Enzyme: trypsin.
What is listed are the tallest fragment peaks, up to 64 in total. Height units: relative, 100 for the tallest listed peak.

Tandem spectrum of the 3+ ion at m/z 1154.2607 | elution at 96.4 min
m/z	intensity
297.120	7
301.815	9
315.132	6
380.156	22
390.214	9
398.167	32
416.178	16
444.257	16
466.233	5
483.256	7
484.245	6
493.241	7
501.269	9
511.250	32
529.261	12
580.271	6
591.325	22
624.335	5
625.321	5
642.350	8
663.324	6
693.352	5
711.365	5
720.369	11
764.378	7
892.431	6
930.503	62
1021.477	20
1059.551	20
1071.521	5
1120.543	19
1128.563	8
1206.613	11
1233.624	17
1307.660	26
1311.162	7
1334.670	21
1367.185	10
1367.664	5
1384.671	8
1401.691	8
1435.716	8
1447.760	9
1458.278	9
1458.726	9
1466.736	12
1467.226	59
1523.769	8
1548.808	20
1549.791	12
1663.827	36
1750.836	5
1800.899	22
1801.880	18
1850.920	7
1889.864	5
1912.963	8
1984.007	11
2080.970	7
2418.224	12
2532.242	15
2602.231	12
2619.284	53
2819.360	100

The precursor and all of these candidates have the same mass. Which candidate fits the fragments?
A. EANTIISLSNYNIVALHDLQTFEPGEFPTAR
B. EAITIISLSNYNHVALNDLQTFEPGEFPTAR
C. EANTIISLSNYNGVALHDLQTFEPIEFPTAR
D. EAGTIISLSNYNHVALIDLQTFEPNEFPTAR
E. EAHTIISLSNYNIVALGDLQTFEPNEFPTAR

C; EANTIISLSNYNGVALHDLQTFEPIEFPTAR.

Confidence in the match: probable
Peak assignments: b3-H2O (297.12) | b3 (315.13) | b4-H2O (398.17) | b4 (416.18) | y4 (444.26) | a5 (501.27) | b5-H2O (511.25) | b5 (529.26) | y5 (591.33) | b6-H2O (624.34) | b6-NH3 (625.32) | b6 (642.35) | b7-H2O (711.37) | y6 (720.37) | y15-NH3++ (892.43) | y8 (930.50) | y9 (1059.55) | b11 (1206.61) | y11 (1307.66) | y25-NH3++ (1401.69) | y12 (1435.72) | b14-H2O (1458.73) | y26++ (1466.74) | y13 (1548.81) | y14 (1663.83) | y15 (1800.90) | b18 (1912.96) | y21 (2418.22) | y22 (2532.24) | y23-NH3 (2602.23) | y23 (2619.28) | y25 (2819.36)